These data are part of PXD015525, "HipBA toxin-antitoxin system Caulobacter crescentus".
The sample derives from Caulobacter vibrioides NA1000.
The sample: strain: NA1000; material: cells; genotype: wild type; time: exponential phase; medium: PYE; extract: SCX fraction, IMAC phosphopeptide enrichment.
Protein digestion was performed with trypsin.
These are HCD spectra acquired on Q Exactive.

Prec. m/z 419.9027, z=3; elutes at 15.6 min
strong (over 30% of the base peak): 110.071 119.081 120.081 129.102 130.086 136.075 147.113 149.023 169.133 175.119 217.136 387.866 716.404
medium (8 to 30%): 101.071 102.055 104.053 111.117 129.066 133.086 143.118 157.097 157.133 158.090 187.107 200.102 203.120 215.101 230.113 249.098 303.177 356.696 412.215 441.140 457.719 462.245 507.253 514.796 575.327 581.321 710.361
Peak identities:
129.10 y1-H2O
130.09 y1-NH3
716.40 y6
147.11 y1
710.36 b8-NH3
514.80 y10++
101.07 immonium Q
230.11 b2
Leading candidate: TQGAAINALRDK - very likely, 90%
Monoisotopic mass: 1256.6837 Da | Precursor error: +2.0 ppm | Intensity explained: 25% | Cleavages seen: 3 of 11 | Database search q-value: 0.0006 | Protein's organism: Caulobacter vibrioides